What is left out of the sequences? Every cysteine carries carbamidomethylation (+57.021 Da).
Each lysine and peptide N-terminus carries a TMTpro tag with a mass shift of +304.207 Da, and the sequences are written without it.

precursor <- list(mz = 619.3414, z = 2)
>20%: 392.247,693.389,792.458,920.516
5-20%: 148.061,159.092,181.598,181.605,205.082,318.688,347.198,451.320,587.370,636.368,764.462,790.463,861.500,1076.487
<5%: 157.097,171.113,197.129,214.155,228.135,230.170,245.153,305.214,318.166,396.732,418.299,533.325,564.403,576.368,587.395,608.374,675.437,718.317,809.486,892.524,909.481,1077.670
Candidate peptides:
1) SPFGVQIGE, firm, 99%
Mods: only the fixed ones
Chemical formula: C50[13C]7H89N11[15N]2O17
Calculated monoisotopic mass: 1236.6675 Da
Error: +0.6 ppm
Explained intensity: 68%
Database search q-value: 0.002
Species: Mus musculus
Stretches of unproven order: P2-F3
Peak assignments: y1 = 148.061, y2 = 205.082, y3 = 318.166, b1 = 392.247, b3 = 636.368, b4 = 693.389, b5 = 792.458, b6 = 920.516, a3 = 608.374, a5 = 764.462, a6 = 892.524, int(GV) = 157.097, int(IG) = 171.113, int(VQ) = 228.135, cleaved tag = 305.214

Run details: This sample is of Mus musculus origin. The sample: multiplex: pooled TMTpro-16plex channels of mixed experimental conditions. The protein sample was treated with trypsin for digestion. Precursors were fragmented using HCD; instrument: Orbitrap Eclipse.